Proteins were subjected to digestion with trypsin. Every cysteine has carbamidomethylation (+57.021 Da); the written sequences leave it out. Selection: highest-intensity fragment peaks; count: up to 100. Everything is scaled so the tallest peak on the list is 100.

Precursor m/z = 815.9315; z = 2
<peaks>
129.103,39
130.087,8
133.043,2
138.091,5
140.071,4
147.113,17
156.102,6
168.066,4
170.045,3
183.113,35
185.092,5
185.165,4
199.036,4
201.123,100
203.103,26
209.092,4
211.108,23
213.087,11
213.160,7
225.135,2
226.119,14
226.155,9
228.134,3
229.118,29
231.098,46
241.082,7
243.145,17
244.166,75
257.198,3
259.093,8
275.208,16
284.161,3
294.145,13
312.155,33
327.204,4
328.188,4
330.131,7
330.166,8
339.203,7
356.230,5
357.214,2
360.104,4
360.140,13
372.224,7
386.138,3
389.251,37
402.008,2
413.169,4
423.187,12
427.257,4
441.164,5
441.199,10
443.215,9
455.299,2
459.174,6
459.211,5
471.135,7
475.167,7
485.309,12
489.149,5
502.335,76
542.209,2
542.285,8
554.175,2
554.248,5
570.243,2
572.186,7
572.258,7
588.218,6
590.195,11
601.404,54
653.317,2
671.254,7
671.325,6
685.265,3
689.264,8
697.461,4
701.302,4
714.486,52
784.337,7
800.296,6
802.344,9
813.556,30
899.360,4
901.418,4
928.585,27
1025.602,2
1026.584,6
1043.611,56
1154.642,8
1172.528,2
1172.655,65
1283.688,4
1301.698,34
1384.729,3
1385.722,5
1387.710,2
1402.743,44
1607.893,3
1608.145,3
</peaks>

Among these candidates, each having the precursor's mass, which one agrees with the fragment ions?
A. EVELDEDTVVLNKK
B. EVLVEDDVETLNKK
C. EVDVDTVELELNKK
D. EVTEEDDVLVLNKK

EVTEEDDVLVLNKK, option D. b and y ion matches: 7 for A, 6 for B, 7 for C and 15 for D.

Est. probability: 0.99
Fragment assignments: [(129.103, "y1-H2O"), (130.087, "y1-NH3"), (147.113, "y1"), (185.165, "int VL-CO"), (201.123, "a2"), (203.103, "int TE-CO"), (211.108, "b2-H2O"), (213.087, "int TE-H2O"), (213.160, "int VL"), (228.134, "int LN"), (229.118, "b2"), (231.098, "int TE"), (241.082, "int EE-H2O"), (243.145, "int NK"), (257.198, "y2-H2O"), (259.093, "int EE"), (275.208, "y2"), (312.155, "b3-H2O"), (327.204, "int VLN"), (328.188, "int DVL"), (330.131, "int DDV"), (330.166, "b3"), (356.230, "int LNK"), (360.104, "int EDD"), (360.140, "int TEE"), (372.224, "y3-NH3"), (389.251, "y3"), (427.257, "int DVLV"), (441.199, "b4-H2O"), (443.215, "int DDVL"), (455.299, "int VLNK"), (459.174, "int EDDV"), (459.211, "b4"), (475.167, "int TEED"), (485.309, "y4-NH3"), (489.149, "int EEDD"), (502.335, "y4"), (570.243, "b5-H2O"), (601.404, "y5"), (685.265, "b6-H2O"), (697.461, "y6-NH3"), (714.486, "y6"), (800.296, "b7-H2O"), (813.556, "y7"), (899.360, "b8-H2O"), (928.585, "y8"), (1025.602, "y9-H2O"), (1026.584, "y9-NH3"), (1043.611, "y9"), (1154.642, "y10-H2O"), (1172.655, "y10"), (1283.688, "y11-H2O"), (1301.698, "y11"), (1384.729, "y12-H2O"), (1385.722, "y12-NH3"), (1402.743, "y12")]